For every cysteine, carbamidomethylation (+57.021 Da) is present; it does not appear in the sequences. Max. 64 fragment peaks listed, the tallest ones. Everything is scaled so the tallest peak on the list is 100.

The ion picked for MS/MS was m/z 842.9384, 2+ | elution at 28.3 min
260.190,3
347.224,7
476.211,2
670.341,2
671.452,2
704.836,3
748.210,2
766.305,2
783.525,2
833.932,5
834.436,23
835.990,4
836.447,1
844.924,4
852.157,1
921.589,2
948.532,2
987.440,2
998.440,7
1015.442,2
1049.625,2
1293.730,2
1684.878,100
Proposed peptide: QYTENEHLPLISIK
Confidence: 90%
Share of listed intensity explained: 27% | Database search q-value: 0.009 | Protein: Kynurenine 3-monooxygenase (BNA4, A0A9W4UI02) | Position in protein: 288-301 | Protein's organism: Periconia digitata | Precursor neutral mass: 1683.862 Da | Order not shown by the fragments: Q1-N5, E6-H7, P9-I11, S12-K14
Identified fragments:
347.224 y3+
704.836 b12-NH3++
783.525 y7+
833.932 prec-H2O++
834.436 prec-NH3++
998.440 b8-NH3+
1015.442 b8+
1049.625 y9+

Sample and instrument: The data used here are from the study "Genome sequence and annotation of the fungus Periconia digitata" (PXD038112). Organism of origin: Periconia digitata. Proteomic data were generated to support genome annotation of the fungus Periconia digitata, grown in several liquid media. Mycelium proteins were extracted sequentially with different buffers and analysed by LC-MS/MS. Experimental condition: strain: Y3 (CNCM I-4278); material: mycelium. Peptides were generated by digestion with trypsin. Instrument for these spectra: timsTOF Pro.